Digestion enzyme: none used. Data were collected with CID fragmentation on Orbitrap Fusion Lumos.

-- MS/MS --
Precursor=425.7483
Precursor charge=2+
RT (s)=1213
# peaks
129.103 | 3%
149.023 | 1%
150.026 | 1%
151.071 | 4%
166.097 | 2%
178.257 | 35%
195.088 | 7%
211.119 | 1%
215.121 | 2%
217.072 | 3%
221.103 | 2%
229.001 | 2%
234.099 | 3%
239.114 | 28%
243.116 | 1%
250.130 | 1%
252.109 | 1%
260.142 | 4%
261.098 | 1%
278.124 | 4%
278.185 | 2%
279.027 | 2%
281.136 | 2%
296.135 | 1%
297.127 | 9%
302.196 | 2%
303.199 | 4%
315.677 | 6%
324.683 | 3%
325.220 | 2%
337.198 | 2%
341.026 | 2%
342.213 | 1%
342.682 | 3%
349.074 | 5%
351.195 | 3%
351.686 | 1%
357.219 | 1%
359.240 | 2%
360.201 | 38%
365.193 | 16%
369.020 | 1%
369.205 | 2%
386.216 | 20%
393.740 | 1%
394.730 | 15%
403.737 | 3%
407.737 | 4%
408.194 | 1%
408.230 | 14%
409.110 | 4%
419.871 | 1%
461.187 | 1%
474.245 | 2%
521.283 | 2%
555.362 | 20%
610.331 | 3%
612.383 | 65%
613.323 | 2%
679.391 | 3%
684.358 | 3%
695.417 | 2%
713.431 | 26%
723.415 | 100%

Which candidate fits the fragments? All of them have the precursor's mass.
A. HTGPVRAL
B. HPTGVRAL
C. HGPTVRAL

Selected: A, HTGPVRAL.

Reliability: very high
Peak labels:
211.119: a2
221.103: b2-H2O
239.114: b2
278.124: b3-H2O
278.185: y5++
296.135: b3
315.677: b6-H2O++
324.683: b6++
342.213: y3-NH3
351.195: b7-H2O++
351.686: b7-NH3++
357.219: y7++
359.240: y3
360.201: b7++
474.245: b5-H2O
555.362: y5
612.383: y6
695.417: y7-H2O
713.431: y7